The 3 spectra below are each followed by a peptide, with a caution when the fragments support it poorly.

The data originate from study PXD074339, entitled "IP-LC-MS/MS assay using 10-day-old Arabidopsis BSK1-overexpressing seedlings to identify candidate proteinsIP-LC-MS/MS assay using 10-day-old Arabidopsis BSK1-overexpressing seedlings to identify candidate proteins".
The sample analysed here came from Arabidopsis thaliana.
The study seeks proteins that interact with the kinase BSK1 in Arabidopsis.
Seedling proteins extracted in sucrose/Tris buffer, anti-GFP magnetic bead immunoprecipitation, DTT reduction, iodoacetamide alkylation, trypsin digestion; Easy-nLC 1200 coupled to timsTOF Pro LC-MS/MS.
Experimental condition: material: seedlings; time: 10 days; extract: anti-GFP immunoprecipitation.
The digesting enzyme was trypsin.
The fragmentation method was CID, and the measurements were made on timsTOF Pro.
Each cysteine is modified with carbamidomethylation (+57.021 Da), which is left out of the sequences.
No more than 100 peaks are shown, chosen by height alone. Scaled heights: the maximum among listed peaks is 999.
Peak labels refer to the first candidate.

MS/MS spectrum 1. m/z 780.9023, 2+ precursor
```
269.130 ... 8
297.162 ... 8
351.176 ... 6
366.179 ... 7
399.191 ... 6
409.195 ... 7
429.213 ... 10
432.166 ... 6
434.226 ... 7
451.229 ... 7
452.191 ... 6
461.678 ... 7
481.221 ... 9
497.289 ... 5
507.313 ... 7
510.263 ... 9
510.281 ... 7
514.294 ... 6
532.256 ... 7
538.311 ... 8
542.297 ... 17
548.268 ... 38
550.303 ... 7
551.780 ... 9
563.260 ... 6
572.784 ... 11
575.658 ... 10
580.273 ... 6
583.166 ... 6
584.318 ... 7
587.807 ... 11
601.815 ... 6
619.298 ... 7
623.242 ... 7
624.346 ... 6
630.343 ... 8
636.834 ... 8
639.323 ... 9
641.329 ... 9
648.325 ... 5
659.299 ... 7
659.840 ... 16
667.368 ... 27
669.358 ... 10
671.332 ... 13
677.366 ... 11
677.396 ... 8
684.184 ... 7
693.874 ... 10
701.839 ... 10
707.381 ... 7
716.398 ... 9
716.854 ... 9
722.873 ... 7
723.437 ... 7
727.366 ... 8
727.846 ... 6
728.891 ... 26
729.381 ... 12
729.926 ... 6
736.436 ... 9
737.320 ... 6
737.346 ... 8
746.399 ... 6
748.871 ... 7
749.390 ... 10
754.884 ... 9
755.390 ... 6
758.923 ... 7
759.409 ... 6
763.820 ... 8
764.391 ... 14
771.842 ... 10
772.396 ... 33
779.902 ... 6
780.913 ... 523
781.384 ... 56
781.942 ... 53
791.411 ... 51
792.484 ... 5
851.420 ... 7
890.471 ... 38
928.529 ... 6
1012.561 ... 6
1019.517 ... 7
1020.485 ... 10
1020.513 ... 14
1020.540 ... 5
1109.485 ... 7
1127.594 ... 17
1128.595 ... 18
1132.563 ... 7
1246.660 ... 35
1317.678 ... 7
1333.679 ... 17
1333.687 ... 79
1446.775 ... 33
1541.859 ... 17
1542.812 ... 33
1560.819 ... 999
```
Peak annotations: 677.366 (y6) | 791.411 (y7) | 890.471 (y8) | 1019.517 (y9) | 510.263 (y9++) | 1246.660 (y11) | 1333.679 (y12) | 1446.775 (y13) | 429.213 (b4) | 542.297 (b5) | 671.332 (b6) | 1012.561 (b9) | 1127.594 (b10) | 297.162 (b3-H2O) | 772.396 (precursor-NH3++) | 780.913 (precursor++) | 1560.819 (precursor) | 1128.595 (b10 iso1)
Peptide: NLSNLEVNKN(+0.98)GTTR [0.95]
Mods: deamidation on N10
Elemental formula: C63H109N21O25
Mass error: -0.2 ppm
Measured neutral mass: 1559.790 Da

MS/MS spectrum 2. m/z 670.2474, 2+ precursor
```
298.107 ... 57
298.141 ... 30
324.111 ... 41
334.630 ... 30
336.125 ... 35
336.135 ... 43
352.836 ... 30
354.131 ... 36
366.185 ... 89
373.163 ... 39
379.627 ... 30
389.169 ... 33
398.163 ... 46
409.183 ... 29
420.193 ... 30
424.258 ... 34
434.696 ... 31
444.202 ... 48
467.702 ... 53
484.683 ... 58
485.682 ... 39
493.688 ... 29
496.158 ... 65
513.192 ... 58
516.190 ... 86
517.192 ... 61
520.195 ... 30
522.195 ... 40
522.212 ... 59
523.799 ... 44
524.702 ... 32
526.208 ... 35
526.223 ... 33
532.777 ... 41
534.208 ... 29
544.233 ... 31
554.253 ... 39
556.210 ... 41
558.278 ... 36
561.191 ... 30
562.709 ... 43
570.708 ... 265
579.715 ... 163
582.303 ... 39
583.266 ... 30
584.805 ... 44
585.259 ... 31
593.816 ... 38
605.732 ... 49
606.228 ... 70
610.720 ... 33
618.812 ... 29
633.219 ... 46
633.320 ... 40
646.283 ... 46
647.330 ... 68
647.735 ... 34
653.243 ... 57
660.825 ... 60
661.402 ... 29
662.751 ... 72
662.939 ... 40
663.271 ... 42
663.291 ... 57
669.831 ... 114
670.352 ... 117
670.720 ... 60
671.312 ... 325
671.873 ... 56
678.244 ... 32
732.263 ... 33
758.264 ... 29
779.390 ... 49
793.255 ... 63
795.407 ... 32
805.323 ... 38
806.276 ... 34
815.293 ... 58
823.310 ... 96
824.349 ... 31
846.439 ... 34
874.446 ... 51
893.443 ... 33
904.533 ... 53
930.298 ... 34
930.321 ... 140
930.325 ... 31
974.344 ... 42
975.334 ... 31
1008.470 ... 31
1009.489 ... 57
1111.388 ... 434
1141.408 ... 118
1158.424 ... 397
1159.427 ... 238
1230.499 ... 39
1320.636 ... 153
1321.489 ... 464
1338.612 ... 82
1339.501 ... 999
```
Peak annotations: 354.131 (y3) | 974.344 (y7) | 1111.388 (y8) | 605.732 (y9++) | 366.185 (b3) | 526.208 (b4) | 663.271 (b5) | 823.310 (b6) | 493.688 (b7++) | 522.195 (b8++) | 1158.424 (b9) | 579.715 (b9++) | 336.125 (y3-H2O) | 484.683 (b7-H2O++) | 513.192 (b8-H2O++) | 570.708 (b9-H2O++) | 1339.501 (precursor) | 496.158 (internal CYGD) | 606.228 (y9++ iso1) | 1159.427 (b9 iso1)
Peptide: EVHCHCYGDY [0.99]
Mods: only the fixed ones
Elemental formula: C56H74N16O19S2
Mass error: +3.3 ppm
Measured neutral mass: 1338.480 Da

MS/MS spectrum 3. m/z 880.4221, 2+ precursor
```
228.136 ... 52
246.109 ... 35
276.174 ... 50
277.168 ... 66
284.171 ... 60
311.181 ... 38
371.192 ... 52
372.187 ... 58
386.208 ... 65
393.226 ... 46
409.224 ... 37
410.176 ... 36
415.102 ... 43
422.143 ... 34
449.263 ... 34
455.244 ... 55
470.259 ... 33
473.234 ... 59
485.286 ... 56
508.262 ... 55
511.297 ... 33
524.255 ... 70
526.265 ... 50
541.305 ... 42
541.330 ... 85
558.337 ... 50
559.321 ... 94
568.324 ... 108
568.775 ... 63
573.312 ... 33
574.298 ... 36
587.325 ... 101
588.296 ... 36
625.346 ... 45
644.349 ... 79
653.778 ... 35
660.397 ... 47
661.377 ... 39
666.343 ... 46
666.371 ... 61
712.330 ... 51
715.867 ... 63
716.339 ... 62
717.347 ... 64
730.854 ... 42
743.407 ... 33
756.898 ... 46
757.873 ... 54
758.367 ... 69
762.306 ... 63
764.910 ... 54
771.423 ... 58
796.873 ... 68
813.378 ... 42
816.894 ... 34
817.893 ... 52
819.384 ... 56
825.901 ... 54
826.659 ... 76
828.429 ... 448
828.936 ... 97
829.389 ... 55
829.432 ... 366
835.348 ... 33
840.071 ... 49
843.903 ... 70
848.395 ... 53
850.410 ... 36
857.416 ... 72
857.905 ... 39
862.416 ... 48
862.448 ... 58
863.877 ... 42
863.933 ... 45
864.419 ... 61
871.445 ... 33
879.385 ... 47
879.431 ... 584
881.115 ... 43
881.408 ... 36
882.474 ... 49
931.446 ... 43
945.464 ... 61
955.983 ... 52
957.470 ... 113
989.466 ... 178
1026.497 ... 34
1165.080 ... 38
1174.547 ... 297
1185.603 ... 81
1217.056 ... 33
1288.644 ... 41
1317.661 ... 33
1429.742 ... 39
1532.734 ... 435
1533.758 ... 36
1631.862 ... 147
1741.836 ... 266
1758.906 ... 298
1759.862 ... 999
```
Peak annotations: 276.174 (y2) | 666.371 (y5) | 989.466 (y7) | 1174.547 (y9) | 716.339 (y12++) | 1532.734 (y13) | 228.136 (b3) | 386.208 (b5) | 473.234 (b6) | 771.423 (b9) | 931.446 (b10) | 757.873 (y13-H2O++) | 758.367 (y13-NH3++) | 311.181 (b4-H2O) | 568.324 (b7-H2O) | 625.346 (b8-H2O) | 871.445 (precursor-H2O++) | 1759.862 (precursor)
Peptide: GAVTGSLGQCYNYLTR [0.75] / other [0.25]
Measured neutral mass: 1758.830 Da